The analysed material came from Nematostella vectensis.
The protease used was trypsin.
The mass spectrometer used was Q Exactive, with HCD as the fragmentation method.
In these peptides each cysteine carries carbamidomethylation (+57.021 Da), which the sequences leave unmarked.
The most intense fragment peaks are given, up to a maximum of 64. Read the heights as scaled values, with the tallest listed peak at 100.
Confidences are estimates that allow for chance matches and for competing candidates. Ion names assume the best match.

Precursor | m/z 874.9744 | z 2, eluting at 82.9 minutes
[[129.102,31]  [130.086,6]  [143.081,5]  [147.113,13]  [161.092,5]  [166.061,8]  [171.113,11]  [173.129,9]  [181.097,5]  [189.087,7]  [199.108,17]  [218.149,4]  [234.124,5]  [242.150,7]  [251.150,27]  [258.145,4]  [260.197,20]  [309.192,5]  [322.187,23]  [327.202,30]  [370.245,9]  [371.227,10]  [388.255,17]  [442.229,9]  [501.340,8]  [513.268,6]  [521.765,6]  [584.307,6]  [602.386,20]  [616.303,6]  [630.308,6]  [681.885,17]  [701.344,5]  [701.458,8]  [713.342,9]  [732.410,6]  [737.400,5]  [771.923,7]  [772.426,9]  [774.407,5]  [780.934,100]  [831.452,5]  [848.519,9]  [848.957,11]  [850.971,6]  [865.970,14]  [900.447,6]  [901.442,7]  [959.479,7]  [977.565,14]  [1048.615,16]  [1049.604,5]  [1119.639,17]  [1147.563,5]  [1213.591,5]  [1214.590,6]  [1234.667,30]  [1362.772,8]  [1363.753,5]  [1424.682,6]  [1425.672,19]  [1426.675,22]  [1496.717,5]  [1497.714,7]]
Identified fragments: 147.113 is y1, 260.197 is y2, 388.255 is y3, 501.340 is y4, 602.386 is y5, 701.458 is y6, 848.519 is y7, 977.565 is y8, 1048.615 is y9, 1119.639 is y10, 1234.667 is y11, 1362.772 is y12, 681.885 is y12^2+, 732.410 is y13^2+, 780.934 is y14^2+, 831.452 is y15^2+, 189.087 is b2, 630.308 is b6, 701.344 is b7, 1147.563 is b11, 129.102 is y1-H2O, 130.086 is y1-NH3, 370.245 is y3-H2O, 371.227 is y3-NH3, 771.923 is y14-H2O^2+, 772.426 is y14-NH3^2+, 616.303 is b12-NH3^2+, 161.092 is a2, 258.145 is a3, 865.970 is parent-H2O^2+, 143.081 is internal AA, 171.113 is internal TP-CO, 181.097 is internal TP-H2O, 199.108 is internal TP, 242.150 is internal IQ, 309.192 is internal PTK-H2O, 327.202 is internal PTK, 442.229 is internal PTKD, 513.268 is internal PTKDA, 584.307 is internal PTKDAA
Top candidate: STPTKDAAEFVTIQLK
Confidence: near certain
Modified residues: none
Elemental formula: C78H129N19O26
Intensity explained: 71%
Backbone bonds with an ion: 15 of 15
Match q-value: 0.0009
Source protein: Vitellogenin (NEMVEDRAFT_v1g205229, A7S177)
Residues: 1110-1125
Species: Nematostella vectensis
Precursor neutral mass: 1747.934 Da
Residues whose order the peaks leave open: none